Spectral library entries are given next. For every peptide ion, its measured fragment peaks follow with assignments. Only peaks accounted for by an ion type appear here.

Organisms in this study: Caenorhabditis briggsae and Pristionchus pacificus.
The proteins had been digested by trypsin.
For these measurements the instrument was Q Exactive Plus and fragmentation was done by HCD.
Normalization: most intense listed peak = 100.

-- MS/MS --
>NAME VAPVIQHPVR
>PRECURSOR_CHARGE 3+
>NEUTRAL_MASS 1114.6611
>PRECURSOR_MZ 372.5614
84.045:2 [Imm-Q-NH3]
86.097:22 [Imm-L/I]
110.072:15 [Imm-H]
141.102:4 [internal-AP-CO]
143.118:59 [a2+]
169.097:4 [internal-AP]
169.134:53 [internal-PV-CO]
171.113:41 [b2+]
175.119:12 [y1+]
185.165:5 [internal-VI-CO]
186.124:20 [y3++]
197.129:39 [internal-PV]
213.160:3 [internal-VI]
242.151:5 [internal-IQ]
254.654:8 [y4++]
268.164:2 [b3+]
310.213:5 [internal-PVI]
315.859:100 [y8+++]
318.684:5 [y5++]
339.539:2 [y9+++]
354.214:2 [y3-NH3+]
375.226:31 [y6++]
379.208:4 [internal-IQH]
424.759:29 [y7++]
438.270:5 [internal-PVIQ]
464.775:2 [y8-NH3++]
473.286:52 [y8++]
508.300:24 [y4+]
575.330:5 [internal-PVIQH]
636.359:20 [y5+]
749.442:32 [y6+]
848.512:7 [y7+]
Confidence in the match: very high

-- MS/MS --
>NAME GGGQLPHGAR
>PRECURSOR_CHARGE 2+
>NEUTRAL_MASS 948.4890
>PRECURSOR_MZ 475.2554
70.066:14 [Imm-P]
84.045:5 [Imm-Q-NH3]
86.097:44 [Imm-L/I]
87.056:4 [a2+]
101.072:10 [Imm-Q]
110.072:37 [Imm-H]
115.050:6 [b2+]
172.072:7 [b3+]
175.119:17 [y1+]
186.088:18 [internal-GQ]
235.120:10 [internal-PH]
243.109:7 [internal-GGQ]
246.155:4 [y2+]
269.149:11 [y5++]
300.130:28 [b4+]
303.177:12 [y3+]
385.219:12 [a5+]
396.188:8 [b5-NH3+]
413.217:10 [b5+]
418.229:5 [y8++]
440.236:7 [y4+]
446.736:6 [y9++]
537.290:100 [y5+]
647.322:4 [b7+]
650.377:16 [y6+]
Confidence in the match: high

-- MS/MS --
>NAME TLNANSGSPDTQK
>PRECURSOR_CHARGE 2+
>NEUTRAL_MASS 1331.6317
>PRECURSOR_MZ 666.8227
101.071:6 [Imm-Q]
129.103:6 [y1-H2O+]
130.087:4 [y1-NH3+]
147.113:9 [y1+]
158.092:15 [internal-NA-CO]
186.087:24 [internal-NA]
187.144:100 [a2+]
215.139:48 [b2+]
228.135:5 [internal-LN]
275.172:3 [y2+]
300.129:5 [internal-NAN]
329.182:23 [b3+]
372.224:4 [a4+]
376.222:11 [y3+]
400.219:13 [b4+]
497.237:3 [b5-NH3+]
551.249:11 [y11-NH3++]
559.755:4 [y11++]
588.299:34 [y5+]
657.819:5 [precursor-H2O++]
658.313:8 [b7+]
675.330:7 [y6+]
714.339:3 [y7-H2O+]
732.353:31 [y7+]
801.375:4 [y8-H2O+]
819.386:32 [y8+]
933.428:38 [y9+]
986.445:3 [y10-H2O+]
987.439:4 [y10-NH3+]
1004.460:22 [y10+]
1100.492:3 [y11-H2O+]
1101.479:13 [y11-NH3+]
1118.508:38 [y11+]
Confidence in the match: very high